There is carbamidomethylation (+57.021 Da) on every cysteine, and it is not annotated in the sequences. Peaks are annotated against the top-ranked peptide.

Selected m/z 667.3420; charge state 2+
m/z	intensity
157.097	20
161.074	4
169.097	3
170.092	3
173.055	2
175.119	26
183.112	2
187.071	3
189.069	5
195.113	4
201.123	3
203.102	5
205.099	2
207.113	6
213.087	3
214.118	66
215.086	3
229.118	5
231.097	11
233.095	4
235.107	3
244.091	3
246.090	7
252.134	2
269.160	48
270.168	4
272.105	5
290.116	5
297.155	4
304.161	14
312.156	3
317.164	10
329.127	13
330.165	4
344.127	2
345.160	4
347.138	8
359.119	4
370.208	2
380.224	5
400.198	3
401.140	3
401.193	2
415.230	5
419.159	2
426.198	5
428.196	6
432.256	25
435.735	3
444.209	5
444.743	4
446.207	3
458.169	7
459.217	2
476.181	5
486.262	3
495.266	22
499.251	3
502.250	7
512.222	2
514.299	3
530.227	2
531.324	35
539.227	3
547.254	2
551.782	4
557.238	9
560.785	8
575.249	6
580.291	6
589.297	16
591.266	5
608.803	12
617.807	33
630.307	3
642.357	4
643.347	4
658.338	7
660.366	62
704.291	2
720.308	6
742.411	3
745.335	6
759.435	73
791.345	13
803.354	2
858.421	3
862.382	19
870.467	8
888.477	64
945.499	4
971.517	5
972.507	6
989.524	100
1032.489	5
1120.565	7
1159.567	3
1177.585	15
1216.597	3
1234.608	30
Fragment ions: 175.12: y1, 304.16: y2, 432.26: y3, 531.32: y4, 660.37: y5, 759.44: y6, 380.22: y6^2, 888.48: y7, 444.74: y7^2, 989.52: y8, 495.27: y8^2, 1120.57: y9, 560.79: y9^2, 1177.59: y10, 589.30: y10^2, 1234.61: y11, 617.81: y11^2, 157.10: b2, 214.12: b3, 345.16: b4, 446.21: b5, 575.25: b6, 803.35: b8, 1159.57: b11, 580.29: b11^2, 415.23: y3-NH3, 514.30: y4-NH3, 642.36: y5-H2O, 742.41: y6-NH3, 870.47: y7-H2O, 435.74: y7-H2O^2, 971.52: y8-H2O, 972.51: y8-NH3, 486.26: y8-H2O^2, 551.78: y9-H2O^2, 1216.60: y11-H2O, 608.80: y11-H2O^2, 428.20: b5-H2O, 557.24: b6-H2O, 317.16: a4, 547.25: a6, 658.34: parent-H2O^2, 161.07: internal-GM-CO, 189.07: internal-GM, 201.12: internal-EV-CO, 203.10: internal-TE-CO, 205.10: internal-MT-CO, 213.09: internal-TE-H2O, 215.09: internal-MT-H2O, 229.12: internal-EV, 231.10: internal-TE, 233.10: internal-MT, 246.09: internal-GGM, 272.11: internal-GMT-H2O, 290.12: internal-GMT, 312.16: internal-TEV-H2O, 330.17: internal-TEV, 347.14: internal-GGMT, 419.16: internal-GMTE
Hits:
1. VGGMTEVEVKER [very strong]
Mods: none | Elemental formula: C55H96N16O20S | Error: -1.0 ppm | Bond coverage: 11 of 11 | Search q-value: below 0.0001 | Source protein: Chaperonin GroEL (groEL, Q5LV15) | Location: 381-392 | Neutral mass: 1332.669 Da
Further peaks fit a co-eluting peptide: DGEGLAAECAQGR [z=2] - 173.06: b2, 359.12: b4, 591.27: y5, 720.31: y6, 791.35: y7, 862.38: y8, 1032.49: y10

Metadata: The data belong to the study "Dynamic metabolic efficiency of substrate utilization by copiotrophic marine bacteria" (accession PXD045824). Species listed for the study: Alteromonas macleodii and Ruegeria pomeroyi DSS-3. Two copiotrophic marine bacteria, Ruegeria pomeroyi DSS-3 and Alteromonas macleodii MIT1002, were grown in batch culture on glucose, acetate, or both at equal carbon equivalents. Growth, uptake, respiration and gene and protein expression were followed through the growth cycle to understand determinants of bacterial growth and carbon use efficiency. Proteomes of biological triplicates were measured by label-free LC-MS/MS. Conditions of this sample: strain: DSS-3; material: cells; medium: acetate. Proteolysis: trypsin. The experiment used Orbitrap Fusion as its mass spectrometer.